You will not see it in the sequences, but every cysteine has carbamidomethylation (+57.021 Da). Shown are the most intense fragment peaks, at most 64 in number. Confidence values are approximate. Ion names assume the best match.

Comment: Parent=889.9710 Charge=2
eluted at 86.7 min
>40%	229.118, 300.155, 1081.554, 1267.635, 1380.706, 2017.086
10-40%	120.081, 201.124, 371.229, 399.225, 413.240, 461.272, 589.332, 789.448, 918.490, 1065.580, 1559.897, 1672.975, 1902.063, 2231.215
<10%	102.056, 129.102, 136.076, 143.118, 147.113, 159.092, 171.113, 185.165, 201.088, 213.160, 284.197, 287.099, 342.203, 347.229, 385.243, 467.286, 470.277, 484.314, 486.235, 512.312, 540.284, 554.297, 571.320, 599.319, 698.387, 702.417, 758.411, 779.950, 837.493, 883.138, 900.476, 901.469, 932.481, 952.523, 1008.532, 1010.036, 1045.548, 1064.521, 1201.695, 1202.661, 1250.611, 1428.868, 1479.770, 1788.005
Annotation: 147.113 -> y(1) +K; 347.229 -> y(3) +SL; 461.272 -> y(4) +N; 589.332 -> y(5) +Q; 702.417 -> y(6) +L; 789.448 -> y(7) +S; 918.490 -> y(8) +E; 1081.554 -> y(9) +Y; 1267.635 -> y(10) +W; 1380.706 -> y(11) +L; 229.118 -> b(2) +VE; 300.155 -> b(3) +A; 399.225 -> b(4) +V; 512.312 -> b(5) +L; 698.387 -> b(6) +W; 129.102 -> y(1)-18; 571.320 -> y(5)-18; 900.476 -> y(8)-18; 901.469 -> y(8)-17; 1064.521 -> y(9)-17; 1250.611 -> y(10)-17; 201.124 -> a(2); 371.229 -> a(4); 484.314 -> a(5); 143.118 -> internal-AV-28; 171.113 -> internal-AV; 185.165 -> internal-VL-28; 201.088 -> internal-EA; 213.160 -> internal-VL; 284.197 -> internal-AVL; 413.240 -> internal-EAVL; 470.277 -> internal-AVLW; 102.056 -> Imm-E; 136.076 -> Imm-Y; 159.092 -> Imm-W
Assignment: VEAVLWYESLQNSLK
Conf.: 99%
Modifications: none; Chemical formula: C82H127N19O25; Monoisotopic mass: 1777.9251 Da; Explained intensity: 74%; Cleavages seen: 12 of 14; Observed mass: 1777.927 Da; Residues the ladder does not order: V1-E2, S13-L14

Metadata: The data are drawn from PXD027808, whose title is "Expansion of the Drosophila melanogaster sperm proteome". The material is from Drosophila melanogaster. The sample: strain: w1118; material: sperm from seminal vesicles; time: 7 days old; medium: cornmeal medium. Enzyme: trypsin. Mass spectrometer: Q Exactive.